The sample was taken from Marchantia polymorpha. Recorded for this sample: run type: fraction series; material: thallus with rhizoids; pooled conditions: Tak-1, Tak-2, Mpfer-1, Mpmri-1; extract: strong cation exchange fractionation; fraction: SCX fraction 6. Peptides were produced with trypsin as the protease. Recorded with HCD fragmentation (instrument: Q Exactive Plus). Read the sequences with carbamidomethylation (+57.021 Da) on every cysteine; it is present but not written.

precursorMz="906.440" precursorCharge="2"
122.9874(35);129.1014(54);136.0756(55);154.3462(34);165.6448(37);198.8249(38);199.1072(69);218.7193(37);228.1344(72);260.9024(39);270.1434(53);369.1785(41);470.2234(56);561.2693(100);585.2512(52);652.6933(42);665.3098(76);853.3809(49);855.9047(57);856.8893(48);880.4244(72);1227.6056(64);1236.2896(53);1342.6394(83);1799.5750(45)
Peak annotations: 665.3098: y5, 880.4244: y7 +SK, 1227.6056: y10 +SFL, 1342.6394: y11 +N(deam), 855.9047: y15++, 199.1072: b2 +TP, 270.1434: b3 +A, 470.2234: b5 +EA, 585.2512: b6 +N(deam), 129.1014: y1-H2O, 136.0756: imm Y
Likeliest peptide: TPAEAN(deam)SFLSKPEEYK (highly likely)
Modified residues: deamidation on N6 | Calculated mass: 1810.8625 Da | Backbone bonds with an ion: 7 of 15 | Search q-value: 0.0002 | From protein: E1 ubiquitin-activating enzyme (AXG93_421s1070, A0A176VKI0) | Protein positions: 659-674 | Protein's organism: Marchantia polymorpha | Neutral mass: 1810.865 Da | Residues whose order the peaks leave open: E4-A5, S7-L9, S10-K11, P12-K16